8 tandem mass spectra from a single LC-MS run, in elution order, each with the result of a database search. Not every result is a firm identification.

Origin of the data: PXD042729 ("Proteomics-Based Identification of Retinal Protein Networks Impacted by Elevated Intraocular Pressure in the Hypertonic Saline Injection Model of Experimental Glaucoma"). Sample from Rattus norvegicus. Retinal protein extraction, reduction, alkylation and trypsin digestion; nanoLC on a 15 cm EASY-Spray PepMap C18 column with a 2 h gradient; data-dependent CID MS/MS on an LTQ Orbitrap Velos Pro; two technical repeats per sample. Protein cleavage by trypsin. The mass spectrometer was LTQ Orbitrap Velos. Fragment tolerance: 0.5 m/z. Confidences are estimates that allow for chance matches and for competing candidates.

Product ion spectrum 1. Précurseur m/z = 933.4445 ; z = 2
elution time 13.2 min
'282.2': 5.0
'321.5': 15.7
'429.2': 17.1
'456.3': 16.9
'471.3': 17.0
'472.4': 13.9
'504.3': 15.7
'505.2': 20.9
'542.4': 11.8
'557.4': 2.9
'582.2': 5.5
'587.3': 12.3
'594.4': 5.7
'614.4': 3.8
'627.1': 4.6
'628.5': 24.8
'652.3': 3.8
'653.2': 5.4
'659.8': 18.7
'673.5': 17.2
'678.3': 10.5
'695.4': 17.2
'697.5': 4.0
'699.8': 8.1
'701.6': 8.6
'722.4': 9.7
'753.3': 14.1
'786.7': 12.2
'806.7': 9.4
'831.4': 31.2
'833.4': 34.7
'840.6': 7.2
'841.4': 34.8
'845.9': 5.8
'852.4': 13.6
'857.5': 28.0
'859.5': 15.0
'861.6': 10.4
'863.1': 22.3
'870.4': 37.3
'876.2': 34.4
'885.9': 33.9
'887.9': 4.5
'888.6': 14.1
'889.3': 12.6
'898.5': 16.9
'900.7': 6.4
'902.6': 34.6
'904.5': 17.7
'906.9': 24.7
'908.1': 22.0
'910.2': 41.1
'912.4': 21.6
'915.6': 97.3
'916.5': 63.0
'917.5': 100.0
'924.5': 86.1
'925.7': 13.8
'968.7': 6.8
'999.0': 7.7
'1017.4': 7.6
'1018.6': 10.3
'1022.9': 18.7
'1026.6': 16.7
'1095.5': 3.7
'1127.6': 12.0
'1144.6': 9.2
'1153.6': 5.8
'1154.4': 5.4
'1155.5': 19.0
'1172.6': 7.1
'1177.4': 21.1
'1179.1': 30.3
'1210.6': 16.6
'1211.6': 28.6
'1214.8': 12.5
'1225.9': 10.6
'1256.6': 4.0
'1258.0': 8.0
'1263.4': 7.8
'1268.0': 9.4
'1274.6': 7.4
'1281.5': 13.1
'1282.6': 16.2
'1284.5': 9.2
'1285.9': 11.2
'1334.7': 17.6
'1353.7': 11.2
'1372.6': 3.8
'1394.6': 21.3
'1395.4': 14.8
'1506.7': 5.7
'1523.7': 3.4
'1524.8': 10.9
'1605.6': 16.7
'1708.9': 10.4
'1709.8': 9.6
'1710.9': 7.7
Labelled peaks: 582.2 y4 | 915.6 y7 +GYL | 1210.6 y10 +GHT | 1281.5 y11 +A | 1394.6 y12 +L | 1523.7 y13 +E | 840.6 y14 2+ +R | 1284.5 b12 | 678.3 y5-NH3 | 841.4 y6-NH3 | 898.5 y7-NH3 | 1263.4 y11-H2O | 1506.7 y13-NH3 | 833.4 b8-NH3 | 1353.7 b13-H2O | 557.4 a5 | 628.5 a6 | 1256.6 a12 | 695.4 y5 or b7-H2O | 924.5 prec-H2O 2+ | 916.5 y7 M+1 | 1395.4 y12 M+1
Match: VSRELAGHTGYLSC(cam)C(cam)R (confidence 0.99)
Backbone bonds with an ion: 7 of 15

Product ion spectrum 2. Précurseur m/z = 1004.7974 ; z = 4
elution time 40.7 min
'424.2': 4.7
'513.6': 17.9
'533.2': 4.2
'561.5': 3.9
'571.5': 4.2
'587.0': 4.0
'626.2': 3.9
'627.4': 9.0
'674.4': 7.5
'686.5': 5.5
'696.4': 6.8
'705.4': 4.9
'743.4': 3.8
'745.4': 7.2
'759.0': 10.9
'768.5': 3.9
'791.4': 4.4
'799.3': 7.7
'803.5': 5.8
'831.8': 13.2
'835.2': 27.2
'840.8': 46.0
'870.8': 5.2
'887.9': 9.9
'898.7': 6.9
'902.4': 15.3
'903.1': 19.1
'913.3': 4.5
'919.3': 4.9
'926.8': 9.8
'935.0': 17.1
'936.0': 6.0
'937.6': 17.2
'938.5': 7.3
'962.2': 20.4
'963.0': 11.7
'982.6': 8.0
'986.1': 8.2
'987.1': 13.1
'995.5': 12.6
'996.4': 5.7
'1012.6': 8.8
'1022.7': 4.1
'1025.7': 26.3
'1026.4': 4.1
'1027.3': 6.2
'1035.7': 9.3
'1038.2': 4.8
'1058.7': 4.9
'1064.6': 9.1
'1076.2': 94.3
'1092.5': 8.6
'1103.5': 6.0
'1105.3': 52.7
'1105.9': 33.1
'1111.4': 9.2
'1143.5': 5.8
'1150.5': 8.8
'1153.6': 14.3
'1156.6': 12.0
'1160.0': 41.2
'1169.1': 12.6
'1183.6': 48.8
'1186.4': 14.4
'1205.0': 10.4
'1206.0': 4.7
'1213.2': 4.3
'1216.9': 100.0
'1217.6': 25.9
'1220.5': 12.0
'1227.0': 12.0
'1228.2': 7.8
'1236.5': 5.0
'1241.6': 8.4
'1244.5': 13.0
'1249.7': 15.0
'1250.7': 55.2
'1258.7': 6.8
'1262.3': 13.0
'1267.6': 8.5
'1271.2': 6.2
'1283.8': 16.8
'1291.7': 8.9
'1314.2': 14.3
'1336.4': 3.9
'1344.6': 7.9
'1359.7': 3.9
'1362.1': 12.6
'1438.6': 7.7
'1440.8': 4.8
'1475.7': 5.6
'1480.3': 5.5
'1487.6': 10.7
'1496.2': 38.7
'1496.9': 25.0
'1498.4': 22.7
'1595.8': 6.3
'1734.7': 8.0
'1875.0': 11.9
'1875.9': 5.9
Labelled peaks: 1025.7 y9 | 513.6 y9 2+ | 840.8 y15 2+ | 987.1 y26 3+ | 1076.2 y29 3+ +PLG | 1105.3 y30 3+ +S | 1216.9 y33 3+ +TAY | 1249.7 y34 3+ +V | 791.4 b8 | 1058.7 b11 +PLG | 1169.1 b22 2+ | 1217.6 b23 2+ +P | 1496.2 b28 2+ | 686.5 b7-H2O | 835.2 y22 3+ or b24-H2O 3+
Match: GIVVTAYSPLGSPDRPWAKPEDPSLLEDPRIKEIAAK (confidence 0.90)
Backbone bonds with an ion: 8 of 36

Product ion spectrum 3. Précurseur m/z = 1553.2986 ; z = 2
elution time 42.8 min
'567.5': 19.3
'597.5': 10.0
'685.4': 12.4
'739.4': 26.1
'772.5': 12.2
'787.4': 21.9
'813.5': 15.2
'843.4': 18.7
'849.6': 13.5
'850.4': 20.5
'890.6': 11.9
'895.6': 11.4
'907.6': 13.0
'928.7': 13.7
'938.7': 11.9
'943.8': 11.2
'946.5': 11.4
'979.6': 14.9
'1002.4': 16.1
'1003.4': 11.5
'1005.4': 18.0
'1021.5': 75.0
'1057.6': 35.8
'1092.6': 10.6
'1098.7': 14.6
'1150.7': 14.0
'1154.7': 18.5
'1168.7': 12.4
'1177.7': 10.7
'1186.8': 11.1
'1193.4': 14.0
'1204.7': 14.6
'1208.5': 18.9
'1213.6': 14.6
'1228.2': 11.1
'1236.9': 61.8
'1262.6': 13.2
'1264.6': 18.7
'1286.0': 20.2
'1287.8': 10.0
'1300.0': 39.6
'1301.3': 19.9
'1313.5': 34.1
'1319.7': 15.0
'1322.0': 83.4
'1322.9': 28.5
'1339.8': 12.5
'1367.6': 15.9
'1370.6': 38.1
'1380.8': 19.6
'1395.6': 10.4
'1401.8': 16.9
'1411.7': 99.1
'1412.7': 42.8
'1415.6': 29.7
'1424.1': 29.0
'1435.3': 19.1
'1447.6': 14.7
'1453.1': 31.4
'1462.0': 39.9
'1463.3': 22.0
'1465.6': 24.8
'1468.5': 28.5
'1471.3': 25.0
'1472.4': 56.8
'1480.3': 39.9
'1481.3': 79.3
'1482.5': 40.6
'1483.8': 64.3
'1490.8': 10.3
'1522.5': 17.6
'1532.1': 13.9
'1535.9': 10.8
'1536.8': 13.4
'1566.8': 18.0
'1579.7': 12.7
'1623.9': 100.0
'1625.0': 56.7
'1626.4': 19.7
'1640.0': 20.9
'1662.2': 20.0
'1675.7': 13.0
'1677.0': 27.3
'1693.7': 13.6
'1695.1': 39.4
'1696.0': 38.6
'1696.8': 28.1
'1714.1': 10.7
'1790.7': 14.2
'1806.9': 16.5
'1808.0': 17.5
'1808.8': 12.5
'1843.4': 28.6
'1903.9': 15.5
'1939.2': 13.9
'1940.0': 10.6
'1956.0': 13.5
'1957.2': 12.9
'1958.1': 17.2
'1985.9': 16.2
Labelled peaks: 943.8 y8 | 1057.6 y9 +N | 1186.8 y10 +E | 1300.0 y11 +L | 1623.9 y14 +PNI | 1695.1 y15 +A | 1956.0 y18 +GGF | 1322.0 y25 2+ | 849.6 b8 | 1021.5 b10 +GD | 1150.7 b11 +E | 1264.6 b13 +GG | 1411.7 b14 +F | 1482.5 b15 +A | 1579.7 b16 +P | 1693.7 b17 +N | 1806.9 b18 +I | 1480.3 b28 2+ | 597.5 y5-H2O | 1168.7 y10-H2O | 1677.0 y15-H2O | 1465.6 b15-NH3 | 1675.7 b17-H2O | 1412.7 b14 M+1 | 1625.0 y14 M+1 | 1696.0 y15 M+1 | 1808.0 b18 M+1 | 1957.2 y18 M+1
Match: YGKDATNVGDEGGFAPNILENKEALELLK (confidence 0.99)
Backbone bonds with an ion: 14 of 28

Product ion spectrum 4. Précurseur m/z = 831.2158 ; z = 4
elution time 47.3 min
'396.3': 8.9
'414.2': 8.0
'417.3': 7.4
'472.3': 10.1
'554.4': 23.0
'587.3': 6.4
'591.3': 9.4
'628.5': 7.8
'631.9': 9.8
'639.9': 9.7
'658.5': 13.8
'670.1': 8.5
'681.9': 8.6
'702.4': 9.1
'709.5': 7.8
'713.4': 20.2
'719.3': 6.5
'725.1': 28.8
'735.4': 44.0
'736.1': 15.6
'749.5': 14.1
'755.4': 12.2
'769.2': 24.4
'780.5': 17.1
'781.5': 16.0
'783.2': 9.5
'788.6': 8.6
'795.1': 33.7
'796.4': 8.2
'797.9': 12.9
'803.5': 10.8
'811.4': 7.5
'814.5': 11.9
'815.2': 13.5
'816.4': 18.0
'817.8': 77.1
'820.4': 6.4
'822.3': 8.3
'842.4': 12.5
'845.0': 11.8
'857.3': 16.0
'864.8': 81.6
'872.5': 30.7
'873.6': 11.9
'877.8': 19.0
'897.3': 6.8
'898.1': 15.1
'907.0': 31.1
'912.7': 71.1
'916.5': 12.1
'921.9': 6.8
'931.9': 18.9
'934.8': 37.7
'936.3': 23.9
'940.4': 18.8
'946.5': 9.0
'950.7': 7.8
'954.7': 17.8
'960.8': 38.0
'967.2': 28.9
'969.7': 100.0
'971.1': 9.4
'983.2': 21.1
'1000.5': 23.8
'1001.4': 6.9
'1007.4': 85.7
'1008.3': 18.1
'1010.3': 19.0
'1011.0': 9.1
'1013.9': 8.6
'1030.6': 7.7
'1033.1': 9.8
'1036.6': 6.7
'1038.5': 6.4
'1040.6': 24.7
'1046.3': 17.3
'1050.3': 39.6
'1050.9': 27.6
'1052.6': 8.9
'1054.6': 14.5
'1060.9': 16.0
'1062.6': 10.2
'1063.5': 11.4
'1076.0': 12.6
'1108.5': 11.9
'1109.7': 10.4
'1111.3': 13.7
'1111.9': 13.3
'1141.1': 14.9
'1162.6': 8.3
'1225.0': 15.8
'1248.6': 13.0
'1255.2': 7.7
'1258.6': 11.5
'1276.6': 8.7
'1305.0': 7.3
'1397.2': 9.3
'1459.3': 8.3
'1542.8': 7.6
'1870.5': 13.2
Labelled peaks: 417.3 y3 +LER | 587.3 y5 +GL | 702.4 y6 +D | 872.5 y8 +GL | 1000.5 y9 +Q | 639.9 b13 2+ | 1010.3 b21 2+ | 1060.9 b22 2+ +T | 1111.3 b23 2+ +T | 817.8 b25 3+ +TQ | 912.7 b28 3+ +GLD | 1397.2 b29 2+ +G | 1007.4 b31 3+ +LL | 1050.3 b32 3+ +E | 1062.6 b11-H2O | 780.5 b8 or b16 2+ | 873.6 y8 M+1 | 1001.4 y9 M+1
Match: GILVGIKVDKGVVPLAGTDGETTTQGLDGLLER (confidence 0.99)
Backbone bonds with an ion: 12 of 32

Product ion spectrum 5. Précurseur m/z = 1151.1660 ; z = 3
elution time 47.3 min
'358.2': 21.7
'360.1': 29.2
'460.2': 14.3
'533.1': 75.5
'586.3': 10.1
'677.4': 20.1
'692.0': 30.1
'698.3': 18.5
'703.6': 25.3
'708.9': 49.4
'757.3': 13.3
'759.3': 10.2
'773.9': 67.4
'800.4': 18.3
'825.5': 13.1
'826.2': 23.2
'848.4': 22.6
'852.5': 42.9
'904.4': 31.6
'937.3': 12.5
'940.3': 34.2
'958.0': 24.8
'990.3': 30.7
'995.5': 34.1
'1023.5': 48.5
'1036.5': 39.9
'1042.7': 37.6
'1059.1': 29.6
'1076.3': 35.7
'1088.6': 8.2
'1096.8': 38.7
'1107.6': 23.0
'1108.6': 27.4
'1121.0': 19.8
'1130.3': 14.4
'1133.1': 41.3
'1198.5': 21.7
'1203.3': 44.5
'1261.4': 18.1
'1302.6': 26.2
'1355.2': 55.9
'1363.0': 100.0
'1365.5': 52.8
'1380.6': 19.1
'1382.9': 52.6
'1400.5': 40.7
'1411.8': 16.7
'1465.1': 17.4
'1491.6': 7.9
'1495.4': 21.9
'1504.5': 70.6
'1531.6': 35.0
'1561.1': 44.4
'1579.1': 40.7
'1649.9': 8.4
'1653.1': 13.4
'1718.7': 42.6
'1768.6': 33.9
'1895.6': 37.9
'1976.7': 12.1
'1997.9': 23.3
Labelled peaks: 848.4 y7 | 1203.3 y21 2+ | 1261.4 y22 2+ +D | 1355.2 y24 2+ +TS | 1504.5 y26 2+ +LW | 1302.6 b23 2+ | 1653.1 b29 2+ | 1465.1 b26-H2O 2+ | 1531.6 y13 or b27 2+
Match: DNLTLWTSDMQGDGEEQNKEALQDVEDENQ (confidence 0.85); alternatively something else (confidence 0.15)
Backbone bonds with an ion: 6 of 29

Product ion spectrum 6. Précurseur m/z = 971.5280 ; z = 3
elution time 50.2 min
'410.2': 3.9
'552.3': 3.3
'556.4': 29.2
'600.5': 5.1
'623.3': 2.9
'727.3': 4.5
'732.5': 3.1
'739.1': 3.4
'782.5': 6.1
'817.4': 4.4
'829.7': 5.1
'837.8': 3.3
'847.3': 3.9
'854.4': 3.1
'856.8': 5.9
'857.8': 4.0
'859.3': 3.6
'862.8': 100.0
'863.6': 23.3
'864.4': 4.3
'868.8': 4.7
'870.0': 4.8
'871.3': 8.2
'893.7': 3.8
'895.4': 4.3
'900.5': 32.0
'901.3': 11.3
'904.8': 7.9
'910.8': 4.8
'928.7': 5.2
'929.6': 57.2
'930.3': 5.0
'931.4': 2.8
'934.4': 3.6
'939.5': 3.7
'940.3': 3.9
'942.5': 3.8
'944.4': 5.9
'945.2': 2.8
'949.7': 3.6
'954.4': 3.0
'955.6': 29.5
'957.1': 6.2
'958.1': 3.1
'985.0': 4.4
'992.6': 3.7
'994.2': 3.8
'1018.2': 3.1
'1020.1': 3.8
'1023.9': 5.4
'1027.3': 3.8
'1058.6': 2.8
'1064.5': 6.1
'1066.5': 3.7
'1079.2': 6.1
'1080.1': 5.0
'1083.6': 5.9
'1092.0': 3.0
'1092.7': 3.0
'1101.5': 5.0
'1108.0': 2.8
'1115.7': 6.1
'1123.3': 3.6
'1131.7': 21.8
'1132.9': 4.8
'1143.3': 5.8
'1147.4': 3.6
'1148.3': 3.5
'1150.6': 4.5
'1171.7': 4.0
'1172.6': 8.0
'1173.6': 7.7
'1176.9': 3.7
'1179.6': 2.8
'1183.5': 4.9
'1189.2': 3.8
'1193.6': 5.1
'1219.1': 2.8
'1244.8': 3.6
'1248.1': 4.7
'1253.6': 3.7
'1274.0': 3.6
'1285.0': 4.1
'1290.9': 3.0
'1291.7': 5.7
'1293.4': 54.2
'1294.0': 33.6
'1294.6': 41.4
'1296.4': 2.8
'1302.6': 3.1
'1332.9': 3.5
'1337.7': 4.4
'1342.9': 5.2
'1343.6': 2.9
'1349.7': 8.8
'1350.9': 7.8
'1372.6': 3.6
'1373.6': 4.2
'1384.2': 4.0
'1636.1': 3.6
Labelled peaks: 1131.7 y20 2+ | 1244.8 y22 2+ +LI | 1293.4 y23 2+ +P | 862.8 y23 3+ | 1349.7 y24 2+ +I | 900.5 y24 3+
Match: TIIPLISQC(cam)TPKVDFPQDQLATLTGR (confidence 0.60); alternatively something else (confidence 0.40)

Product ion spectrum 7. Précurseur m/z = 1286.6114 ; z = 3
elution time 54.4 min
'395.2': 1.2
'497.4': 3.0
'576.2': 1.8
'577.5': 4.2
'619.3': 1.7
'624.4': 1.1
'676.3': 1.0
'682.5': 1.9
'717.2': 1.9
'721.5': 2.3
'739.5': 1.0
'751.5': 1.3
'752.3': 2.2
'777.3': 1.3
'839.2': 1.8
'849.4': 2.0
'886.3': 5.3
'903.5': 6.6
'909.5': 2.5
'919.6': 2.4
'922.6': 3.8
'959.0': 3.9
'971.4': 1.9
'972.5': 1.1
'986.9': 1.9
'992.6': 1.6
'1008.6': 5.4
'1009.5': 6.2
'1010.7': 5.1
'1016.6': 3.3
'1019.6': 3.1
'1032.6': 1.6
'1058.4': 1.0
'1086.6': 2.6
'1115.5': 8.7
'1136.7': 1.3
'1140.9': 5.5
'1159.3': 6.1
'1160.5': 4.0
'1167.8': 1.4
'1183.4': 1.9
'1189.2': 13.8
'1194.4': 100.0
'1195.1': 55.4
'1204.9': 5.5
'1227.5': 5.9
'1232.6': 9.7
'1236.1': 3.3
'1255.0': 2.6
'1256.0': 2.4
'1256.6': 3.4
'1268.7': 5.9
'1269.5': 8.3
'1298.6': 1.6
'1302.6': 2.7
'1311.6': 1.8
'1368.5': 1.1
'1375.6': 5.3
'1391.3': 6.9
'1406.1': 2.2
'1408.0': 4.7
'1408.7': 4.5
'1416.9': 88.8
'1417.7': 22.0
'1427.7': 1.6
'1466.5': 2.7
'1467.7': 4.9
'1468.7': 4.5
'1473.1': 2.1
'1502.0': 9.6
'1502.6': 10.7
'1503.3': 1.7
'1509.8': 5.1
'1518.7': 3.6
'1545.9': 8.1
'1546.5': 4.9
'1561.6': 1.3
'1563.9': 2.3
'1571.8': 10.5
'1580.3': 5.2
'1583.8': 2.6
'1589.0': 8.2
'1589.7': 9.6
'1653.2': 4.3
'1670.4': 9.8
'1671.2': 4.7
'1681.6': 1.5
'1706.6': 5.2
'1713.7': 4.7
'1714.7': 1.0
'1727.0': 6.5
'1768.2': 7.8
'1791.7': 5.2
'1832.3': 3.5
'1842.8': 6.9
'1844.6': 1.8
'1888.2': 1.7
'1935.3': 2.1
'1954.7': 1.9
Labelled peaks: 1416.9 y22 2+ | 1466.5 y23 2+ +V | 1502.0 y24 2+ +A | 1589.0 y26 2+ +SS | 1670.4 y27 2+ +Y | 1194.4 y30 3+ +PGS | 1232.6 y31 3+ +N | 1509.8 b14 | 1269.5 b22 2+ | 752.3 b7-NH3 | 1009.5 b10-NH3
Match: YNPGSYSSAVPLLC(cam)SYFFEEEPRQHLYSVFDR (confidence 0.90)
Backbone bonds with an ion: 9 of 31

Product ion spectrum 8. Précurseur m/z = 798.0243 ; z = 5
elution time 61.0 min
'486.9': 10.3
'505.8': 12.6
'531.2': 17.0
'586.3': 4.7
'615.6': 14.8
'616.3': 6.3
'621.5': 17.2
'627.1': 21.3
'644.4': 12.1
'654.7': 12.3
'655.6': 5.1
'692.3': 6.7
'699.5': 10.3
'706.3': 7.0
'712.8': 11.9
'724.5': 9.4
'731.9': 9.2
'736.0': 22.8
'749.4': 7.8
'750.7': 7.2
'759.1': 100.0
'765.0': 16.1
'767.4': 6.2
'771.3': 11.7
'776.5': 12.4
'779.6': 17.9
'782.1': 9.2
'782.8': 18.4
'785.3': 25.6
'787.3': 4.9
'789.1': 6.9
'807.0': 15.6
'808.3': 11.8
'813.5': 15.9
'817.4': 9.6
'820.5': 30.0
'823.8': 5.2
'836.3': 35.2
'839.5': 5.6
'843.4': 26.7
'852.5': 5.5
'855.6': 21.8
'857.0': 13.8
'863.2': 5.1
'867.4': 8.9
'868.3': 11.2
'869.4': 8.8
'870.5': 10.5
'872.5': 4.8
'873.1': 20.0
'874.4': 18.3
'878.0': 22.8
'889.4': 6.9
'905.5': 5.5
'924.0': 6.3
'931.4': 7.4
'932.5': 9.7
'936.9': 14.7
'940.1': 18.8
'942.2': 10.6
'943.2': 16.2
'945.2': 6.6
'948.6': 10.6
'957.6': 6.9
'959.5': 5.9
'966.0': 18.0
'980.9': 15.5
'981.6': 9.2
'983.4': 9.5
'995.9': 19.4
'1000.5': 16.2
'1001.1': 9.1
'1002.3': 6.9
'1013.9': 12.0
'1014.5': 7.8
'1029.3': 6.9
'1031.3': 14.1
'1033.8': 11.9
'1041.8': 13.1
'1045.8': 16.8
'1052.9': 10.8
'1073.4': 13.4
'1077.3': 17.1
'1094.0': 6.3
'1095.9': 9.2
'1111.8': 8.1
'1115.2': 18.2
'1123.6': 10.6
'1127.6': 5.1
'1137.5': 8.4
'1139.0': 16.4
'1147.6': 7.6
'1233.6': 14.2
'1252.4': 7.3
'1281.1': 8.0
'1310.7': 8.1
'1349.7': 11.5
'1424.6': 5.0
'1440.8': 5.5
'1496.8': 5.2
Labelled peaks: 531.2 y4 | 644.4 y5 +L | 870.5 y7 +IL | 1013.9 y19 2+ | 980.9 b18 2+ | 1045.8 b19 2+ +E | 759.1 b21 3+ +NA | 836.3 b23 3+ +C(cam)A | 1310.7 b24 2+ +N | 852.5 y7-H2O
Match: SLLGKDVLFLKDC(cam)VGSEVENAC(cam)ANPAAGTVILLENLR (confidence 0.90)
Backbone bonds with an ion: 8 of 36